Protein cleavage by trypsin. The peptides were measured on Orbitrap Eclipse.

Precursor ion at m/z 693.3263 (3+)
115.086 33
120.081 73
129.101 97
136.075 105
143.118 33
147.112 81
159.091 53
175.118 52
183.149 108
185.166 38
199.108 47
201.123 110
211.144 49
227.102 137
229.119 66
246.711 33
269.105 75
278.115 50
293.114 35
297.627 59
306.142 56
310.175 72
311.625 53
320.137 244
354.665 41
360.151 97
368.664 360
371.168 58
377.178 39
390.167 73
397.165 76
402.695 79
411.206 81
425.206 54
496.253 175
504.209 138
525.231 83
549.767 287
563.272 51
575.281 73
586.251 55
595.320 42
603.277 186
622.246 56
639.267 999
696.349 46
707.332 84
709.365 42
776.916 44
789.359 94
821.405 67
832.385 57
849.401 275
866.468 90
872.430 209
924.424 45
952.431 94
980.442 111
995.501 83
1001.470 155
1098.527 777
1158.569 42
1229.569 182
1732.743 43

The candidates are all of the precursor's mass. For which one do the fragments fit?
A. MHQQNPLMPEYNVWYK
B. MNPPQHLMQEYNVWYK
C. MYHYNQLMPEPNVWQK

A

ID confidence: 99%
Peak annotations: 129.101 = y1-H2O, 136.075 = imm Y, 147.112 = y1, 159.091 = imm W, 183.149 = int(PL-CO), 199.108 = int(PE-CO), 211.144 = int(PL), 227.102 = int(PE), 269.105 = b2, 278.115 = int(YN), 293.114 = int(EY), 310.175 = y2, 311.625 = b5-NH3(2+), 320.137 = b5(2+), 360.151 = b6-NH3(2+), 368.664 = b6(2+), 371.168 = int(QQN), 377.178 = int(YNV), 390.167 = int(PEY), 397.165 = b3, 425.206 = b7(2+), 496.253 = y3, 504.209 = int(PEYN), 525.231 = b4, 549.767 = y8(2+), 595.320 = y4, 603.277 = int(PEYNV), 622.246 = b5-NH3, 639.267 = b5, 709.365 = y5, 789.359 = int(PEYNVW), 821.405 = a7, 832.385 = b7-NH3, 849.401 = b7, 872.430 = y6, 980.442 = b8, 1001.470 = y7, 1098.527 = y8, 1229.569 = y9